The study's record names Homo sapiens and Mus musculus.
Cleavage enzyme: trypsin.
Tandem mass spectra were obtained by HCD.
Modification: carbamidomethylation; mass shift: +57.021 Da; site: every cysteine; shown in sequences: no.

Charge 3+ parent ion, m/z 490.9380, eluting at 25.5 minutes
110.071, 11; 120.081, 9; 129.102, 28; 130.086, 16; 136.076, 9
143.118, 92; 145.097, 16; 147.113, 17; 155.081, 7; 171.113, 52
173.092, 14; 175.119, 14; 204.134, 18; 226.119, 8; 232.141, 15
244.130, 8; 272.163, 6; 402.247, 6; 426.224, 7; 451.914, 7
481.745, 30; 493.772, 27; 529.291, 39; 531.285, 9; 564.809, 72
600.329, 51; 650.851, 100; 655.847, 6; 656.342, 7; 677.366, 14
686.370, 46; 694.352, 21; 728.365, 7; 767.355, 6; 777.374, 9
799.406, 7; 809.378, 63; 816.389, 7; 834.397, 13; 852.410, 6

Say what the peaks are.
175.119 y1 +R, 232.141 y2 +G, 493.772 y9(2+), 529.291 y10(2+) +A, 564.809 y11(2+) +A, 600.329 y12(2+) +A, 650.851 y13(2+) +T, 686.370 y14(2+) +A, 171.113 b2 +VA, 272.163 b3 +T, 728.365 y6-17, 799.406 y7-17, 677.366 y14-18(2+), 143.118 a2, 145.097 AT-28 internal, 155.081 AT-18 internal, 173.092 AT internal, 226.119 ATA-18 internal, 244.130 ATA internal

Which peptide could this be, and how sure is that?
VATAAAGLAVEREGR
Estimated confidence: 0.99
Not ruled out: none

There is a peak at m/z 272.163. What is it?
What appears at m/z 272.163 is b3, namely the first 3 residues (VAT), charge 1+.